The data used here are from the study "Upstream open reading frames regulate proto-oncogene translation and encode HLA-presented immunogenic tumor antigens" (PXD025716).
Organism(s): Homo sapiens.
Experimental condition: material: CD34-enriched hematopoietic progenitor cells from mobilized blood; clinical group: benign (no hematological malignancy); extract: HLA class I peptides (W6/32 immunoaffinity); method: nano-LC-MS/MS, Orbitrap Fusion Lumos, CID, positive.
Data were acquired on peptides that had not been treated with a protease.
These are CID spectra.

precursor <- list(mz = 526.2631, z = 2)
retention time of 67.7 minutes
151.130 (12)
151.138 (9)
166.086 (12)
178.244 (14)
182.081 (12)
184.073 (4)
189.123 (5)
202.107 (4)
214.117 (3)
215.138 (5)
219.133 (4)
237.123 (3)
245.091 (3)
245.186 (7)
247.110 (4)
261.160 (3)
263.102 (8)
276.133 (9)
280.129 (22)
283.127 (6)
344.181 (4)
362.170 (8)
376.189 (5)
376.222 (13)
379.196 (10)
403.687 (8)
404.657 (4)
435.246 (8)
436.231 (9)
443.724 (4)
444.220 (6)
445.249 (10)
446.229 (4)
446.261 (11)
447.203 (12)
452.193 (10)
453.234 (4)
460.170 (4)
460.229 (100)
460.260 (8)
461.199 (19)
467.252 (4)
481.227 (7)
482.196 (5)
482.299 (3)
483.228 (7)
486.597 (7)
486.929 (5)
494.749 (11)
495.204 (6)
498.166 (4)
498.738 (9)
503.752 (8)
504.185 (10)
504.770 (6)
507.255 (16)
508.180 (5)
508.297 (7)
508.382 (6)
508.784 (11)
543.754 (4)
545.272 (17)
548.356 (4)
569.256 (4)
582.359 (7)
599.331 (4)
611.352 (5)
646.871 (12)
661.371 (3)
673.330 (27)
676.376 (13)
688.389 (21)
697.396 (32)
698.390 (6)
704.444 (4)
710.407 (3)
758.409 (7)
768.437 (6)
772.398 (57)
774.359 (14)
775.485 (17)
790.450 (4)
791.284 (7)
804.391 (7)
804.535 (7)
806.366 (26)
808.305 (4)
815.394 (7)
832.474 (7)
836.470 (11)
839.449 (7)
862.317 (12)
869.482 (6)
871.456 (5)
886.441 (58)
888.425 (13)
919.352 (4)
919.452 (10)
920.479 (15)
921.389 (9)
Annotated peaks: 166.086 is y1, 280.129 is y2, 379.196 is y3, 507.255 is y4, 444.220 is b4, 545.272 is b5, 673.330 is b6, 772.398 is b7, 886.441 is b8, 443.724 is b8 2+, 263.102 is y2-NH3, 362.170 is y3-NH3, 453.234 is y8-NH3 2+
Ranking:
1. EARSTQVNF [50%]
2. YPNGLQVNF [50%]
The fragments do not clearly separate these candidates.
Observed mass: 1050.512 Da